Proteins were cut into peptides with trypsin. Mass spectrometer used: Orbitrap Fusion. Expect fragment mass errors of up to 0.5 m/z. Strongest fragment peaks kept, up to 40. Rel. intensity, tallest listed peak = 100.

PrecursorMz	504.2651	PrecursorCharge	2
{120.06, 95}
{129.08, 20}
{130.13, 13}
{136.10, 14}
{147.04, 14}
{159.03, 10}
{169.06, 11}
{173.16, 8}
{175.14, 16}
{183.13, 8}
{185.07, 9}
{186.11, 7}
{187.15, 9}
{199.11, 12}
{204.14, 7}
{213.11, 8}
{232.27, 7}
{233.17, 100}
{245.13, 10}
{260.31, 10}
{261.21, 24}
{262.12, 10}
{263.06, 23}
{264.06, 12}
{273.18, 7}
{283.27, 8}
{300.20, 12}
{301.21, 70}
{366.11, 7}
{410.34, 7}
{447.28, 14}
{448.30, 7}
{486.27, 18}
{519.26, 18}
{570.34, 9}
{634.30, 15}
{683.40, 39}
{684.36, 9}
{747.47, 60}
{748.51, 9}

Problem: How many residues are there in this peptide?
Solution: 9 residues long.

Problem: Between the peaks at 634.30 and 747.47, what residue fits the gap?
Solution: With a residue mass of 113.08, leucine or isoleucine (L/I) matches the gap of 113.17.

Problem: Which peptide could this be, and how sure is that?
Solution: FILDAM[Oxidation]PGK, 99%

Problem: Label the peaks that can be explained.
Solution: 129.08: y1-H2O, 147.04: y1, 187.15: y2-NH3, 204.14: y2, 233.17: a2, 260.31: y5++, 261.21: b2, 283.27: y3-H2O, 301.21: y3, 519.26: y5, 634.30: y6, 747.47: y7, 748.51: y7 iso1

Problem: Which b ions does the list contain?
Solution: b2.

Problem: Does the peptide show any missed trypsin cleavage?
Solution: None were missed.